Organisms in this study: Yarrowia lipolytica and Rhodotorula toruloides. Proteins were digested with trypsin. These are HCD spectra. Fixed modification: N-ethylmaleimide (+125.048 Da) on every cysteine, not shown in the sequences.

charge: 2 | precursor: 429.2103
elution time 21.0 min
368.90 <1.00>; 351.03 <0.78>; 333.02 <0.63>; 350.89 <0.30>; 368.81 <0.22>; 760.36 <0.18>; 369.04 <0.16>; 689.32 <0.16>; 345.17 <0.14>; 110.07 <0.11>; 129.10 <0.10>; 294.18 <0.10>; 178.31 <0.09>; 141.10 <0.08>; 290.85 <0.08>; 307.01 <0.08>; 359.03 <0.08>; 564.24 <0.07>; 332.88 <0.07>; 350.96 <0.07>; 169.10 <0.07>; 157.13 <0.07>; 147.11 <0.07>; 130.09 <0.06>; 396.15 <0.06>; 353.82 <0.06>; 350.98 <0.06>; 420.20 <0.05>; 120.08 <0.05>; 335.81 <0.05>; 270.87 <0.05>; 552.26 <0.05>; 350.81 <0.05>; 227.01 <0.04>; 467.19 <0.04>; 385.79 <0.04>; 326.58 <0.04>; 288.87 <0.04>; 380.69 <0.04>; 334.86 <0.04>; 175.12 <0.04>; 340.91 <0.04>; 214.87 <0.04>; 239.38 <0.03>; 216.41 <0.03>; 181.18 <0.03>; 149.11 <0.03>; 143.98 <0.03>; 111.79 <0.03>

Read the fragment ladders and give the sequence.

The neutral mass is 856.406 Da for the 2+ precursor at m/z 429.2103.

y ladder, starting at 19.018 for water plus a proton, read from the C-terminus:
y1 147.11: +128.09 = K
y2 294.18: +147.07 = F
y4 552.26: +258.08 = perhaps E + E
y5 689.32: +137.06 = H
y6 760.36: +71.04 = A
Gap between the last y ion and the whole peptide (MH+): 97.05 = P

Beginning at a proton (1.007), read the b ions from the N-terminus:
b2 169.10: +168.09 = tentatively A + P, order unknown
b(n) 564.24: +395.14 = a gap of unknown composition
Subtract the last b ion from the whole peptide (MH+, less water): 275.16 = tentatively F + K, order unknown

Together the steps give PAH[258.08]FK, with each open stretch written as its mass.

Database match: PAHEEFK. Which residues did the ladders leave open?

- EE: calculated 258.085, observed 258.08
Calculated mass 856.408 Da; observed 856.406 Da.

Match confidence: 95%
Annotation:
110.07 Imm-H
120.08 Imm-F
129.10 y1-H2O
130.09 y1-NH3
141.10 a2
147.11 y1
169.10 b2
294.18 y2
345.17 y5(2+)
380.69 y6(2+)
396.15 internal HEE
420.20 precursor-H2O(2+)
467.19 internal AHEE
552.26 y4
564.24 b5
689.32 y5
760.36 y6